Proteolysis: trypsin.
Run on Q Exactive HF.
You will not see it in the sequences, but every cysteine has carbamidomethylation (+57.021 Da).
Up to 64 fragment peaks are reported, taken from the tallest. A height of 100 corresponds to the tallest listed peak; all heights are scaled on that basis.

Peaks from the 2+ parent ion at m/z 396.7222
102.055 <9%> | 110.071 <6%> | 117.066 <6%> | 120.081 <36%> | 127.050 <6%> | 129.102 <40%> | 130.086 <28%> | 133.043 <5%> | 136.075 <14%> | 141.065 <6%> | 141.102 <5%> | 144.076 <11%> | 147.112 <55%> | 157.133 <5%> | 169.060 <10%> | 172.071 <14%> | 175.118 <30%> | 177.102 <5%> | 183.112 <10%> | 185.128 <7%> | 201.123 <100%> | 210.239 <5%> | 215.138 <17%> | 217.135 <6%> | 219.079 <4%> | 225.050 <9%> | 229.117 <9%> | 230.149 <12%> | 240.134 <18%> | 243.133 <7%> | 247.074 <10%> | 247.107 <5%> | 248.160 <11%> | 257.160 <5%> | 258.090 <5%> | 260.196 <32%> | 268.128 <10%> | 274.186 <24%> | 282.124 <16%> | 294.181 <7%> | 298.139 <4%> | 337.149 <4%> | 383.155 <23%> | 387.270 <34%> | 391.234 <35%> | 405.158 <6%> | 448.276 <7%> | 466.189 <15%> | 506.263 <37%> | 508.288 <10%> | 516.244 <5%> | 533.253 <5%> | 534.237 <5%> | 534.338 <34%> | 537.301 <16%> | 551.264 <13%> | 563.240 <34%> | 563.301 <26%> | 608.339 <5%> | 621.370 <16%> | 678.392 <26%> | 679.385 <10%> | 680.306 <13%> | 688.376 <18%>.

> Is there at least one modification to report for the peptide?
No modification to report.

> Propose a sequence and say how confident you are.
- NGSFLVR [0.99]

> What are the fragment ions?
175.118 y1+ | 274.186 y2+ | 387.270 y3+ | 534.338 y4+ | 621.370 y5+ | 678.392 y6+ | 172.071 b2+ | 257.160 y2-NH3+ | 144.076 a2+ | 120.081 immonium F

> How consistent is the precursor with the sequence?
The calculated value is m/z 396.7218, and the resulting error is +1.1 ppm.